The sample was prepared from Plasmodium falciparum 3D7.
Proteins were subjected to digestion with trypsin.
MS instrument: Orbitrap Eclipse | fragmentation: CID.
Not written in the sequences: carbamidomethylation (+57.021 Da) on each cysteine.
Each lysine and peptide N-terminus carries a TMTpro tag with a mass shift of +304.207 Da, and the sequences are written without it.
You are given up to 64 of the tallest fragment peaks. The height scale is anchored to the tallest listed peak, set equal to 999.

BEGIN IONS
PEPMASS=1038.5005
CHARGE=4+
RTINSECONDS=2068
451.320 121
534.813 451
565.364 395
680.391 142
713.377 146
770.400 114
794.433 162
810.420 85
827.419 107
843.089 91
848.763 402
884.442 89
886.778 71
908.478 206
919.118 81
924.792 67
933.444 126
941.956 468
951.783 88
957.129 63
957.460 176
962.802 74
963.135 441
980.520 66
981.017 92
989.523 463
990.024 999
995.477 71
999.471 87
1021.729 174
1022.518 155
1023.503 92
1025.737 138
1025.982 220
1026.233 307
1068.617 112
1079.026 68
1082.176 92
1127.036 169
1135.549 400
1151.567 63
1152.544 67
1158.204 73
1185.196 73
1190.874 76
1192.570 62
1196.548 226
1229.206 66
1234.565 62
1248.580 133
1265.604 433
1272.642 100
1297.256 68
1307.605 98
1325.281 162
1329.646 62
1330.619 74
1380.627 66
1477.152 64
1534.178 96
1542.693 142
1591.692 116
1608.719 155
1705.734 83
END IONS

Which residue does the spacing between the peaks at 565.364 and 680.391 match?
With a residue mass of 115.027, aspartate (D) matches the gap of 115.027.

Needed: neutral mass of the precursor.
Take the m/z, subtract 1.00728, multiply what remains by 4, and you get 4149.973 Da.

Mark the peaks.
- y1 +K, 451.320
- y2 +N, 565.364
- y3 +D, 680.391
- y4 +N, 794.433
- y5 +N, 908.478
- y6 +N, 1022.518
- y7 +E, 1151.567
- y8 +N, 1265.604
- y9 +D, 1380.627
- y11 +NN, 1608.719
- y15++, 1192.570
- b4, 1068.617
- b4++, 534.813
- b7++ +NNE, 713.377
- b8++ +N, 770.400
- b9++ +N, 827.419
- b10++ +N, 884.442
- b11++ +D, 941.956
- b13+++ +NK, 810.420
- b17+++, 962.802
- y8-NH3, 1248.580
- y11-NH3, 1591.692
- y12-NH3, 1705.734
- b11-NH3++, 933.444

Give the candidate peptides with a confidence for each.
SKEDNNENNNDNKNNNDNENNNDNK
Posterior probability: 0.90
Other candidates: none in contention

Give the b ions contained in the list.
b4, b7, b8, b9, b10, b11, b13 and b17.